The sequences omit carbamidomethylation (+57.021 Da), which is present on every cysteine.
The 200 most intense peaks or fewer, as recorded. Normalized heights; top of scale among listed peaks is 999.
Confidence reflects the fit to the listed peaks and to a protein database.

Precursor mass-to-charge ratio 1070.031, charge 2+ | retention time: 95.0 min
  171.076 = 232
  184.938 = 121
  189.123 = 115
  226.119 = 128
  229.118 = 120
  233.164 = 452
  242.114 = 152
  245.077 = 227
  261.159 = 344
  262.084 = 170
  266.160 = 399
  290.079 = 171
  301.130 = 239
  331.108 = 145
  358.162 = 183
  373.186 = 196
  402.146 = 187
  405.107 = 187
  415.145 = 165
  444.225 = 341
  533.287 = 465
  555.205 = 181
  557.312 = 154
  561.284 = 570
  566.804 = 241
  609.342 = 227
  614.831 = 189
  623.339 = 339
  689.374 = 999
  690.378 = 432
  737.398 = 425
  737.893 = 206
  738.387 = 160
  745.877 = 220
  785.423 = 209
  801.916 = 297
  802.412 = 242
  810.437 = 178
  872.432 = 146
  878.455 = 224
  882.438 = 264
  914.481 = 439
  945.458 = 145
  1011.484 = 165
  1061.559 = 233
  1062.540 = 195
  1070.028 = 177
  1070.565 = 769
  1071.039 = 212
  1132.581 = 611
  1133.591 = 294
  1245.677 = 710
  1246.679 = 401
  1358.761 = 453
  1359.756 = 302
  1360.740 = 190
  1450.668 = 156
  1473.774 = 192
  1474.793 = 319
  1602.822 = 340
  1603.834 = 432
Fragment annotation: y2 +AV 189.123, y13 1450.668, b2 +LF 261.159, b4 +YH 561.284, b5 +K 689.374, b7 +PQ 914.481, b8 +F 1061.559, b9 +A 1132.581, b9++ 566.804, b10 +I 1245.677, b10++ 623.339, b11 +L 1358.761, b12 +D 1473.774, b12++ 737.398, b13 +E 1602.822, b13++ 801.916, b17++ 1011.484, b10-NH3++ 614.831, a2 233.164, a4 533.287, parent++ 1070.028, int. PQ 226.119, int. LD 229.118, int. DE 245.077, int. CT 262.084, int. HK 266.160, int. EC 290.079, int. YH 301.130, int. LDE 358.162, int. PQF 373.186, int. DEC 405.107, int. PQFA 444.225, b5 iso1 690.378, b12++ iso1 737.893, b13++ iso1 802.412, b9 iso1 1133.591, b10 iso1 1246.679, b11 iso1 1359.756, b13 iso1 1603.834
Best match: LFYHKPQFAILDECTSAV, probability 0.99
Modifications: only the fixed ones | Intensity explained: 72% | Cleavages seen: 12 of 17 | Taxon: Homo sapiens

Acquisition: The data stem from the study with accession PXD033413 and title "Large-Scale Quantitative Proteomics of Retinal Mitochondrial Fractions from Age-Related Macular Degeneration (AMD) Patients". The sample was taken from Homo sapiens. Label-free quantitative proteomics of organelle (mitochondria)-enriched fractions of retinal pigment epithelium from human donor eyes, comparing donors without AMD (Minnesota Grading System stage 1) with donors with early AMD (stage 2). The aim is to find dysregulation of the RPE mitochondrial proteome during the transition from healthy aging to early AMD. Recorded for this sample: material: retinal pigment epithelium, organelle-enriched fraction; clinical group: no AMD (Minnesota Grading System stage 1). Cleaved with trypsin. Instrument used: Orbitrap Fusion Lumos.